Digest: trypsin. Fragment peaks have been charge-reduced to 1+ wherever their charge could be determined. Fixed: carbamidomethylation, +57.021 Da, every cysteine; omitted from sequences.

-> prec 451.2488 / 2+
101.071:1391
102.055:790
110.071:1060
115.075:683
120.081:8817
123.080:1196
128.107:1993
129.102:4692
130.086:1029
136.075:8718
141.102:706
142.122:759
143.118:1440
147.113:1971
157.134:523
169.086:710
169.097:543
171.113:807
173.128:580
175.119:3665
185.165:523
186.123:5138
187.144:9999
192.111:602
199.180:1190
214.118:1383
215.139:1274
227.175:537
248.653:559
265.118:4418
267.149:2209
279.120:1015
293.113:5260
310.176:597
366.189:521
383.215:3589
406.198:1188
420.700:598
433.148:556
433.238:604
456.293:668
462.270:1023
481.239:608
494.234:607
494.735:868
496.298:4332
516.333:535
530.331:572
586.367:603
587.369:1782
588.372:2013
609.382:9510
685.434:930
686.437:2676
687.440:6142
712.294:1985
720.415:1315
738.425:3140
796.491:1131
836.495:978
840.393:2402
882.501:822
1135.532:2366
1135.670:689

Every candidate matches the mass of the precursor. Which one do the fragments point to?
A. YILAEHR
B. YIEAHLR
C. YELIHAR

C

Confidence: near certain, 98%
What each peak is: 175.119 [y1], 383.215 [y3], 496.298 [y4], 248.653 [y4^2], 609.382 [y5], 738.425 [y6], 293.113 [b2], 406.198 [b3], 366.189 [y3-NH3], 720.415 [y6-H2O], 265.118 [a2], 102.055 [E immonium], 110.071 [H immonium], 136.075 [Y immonium]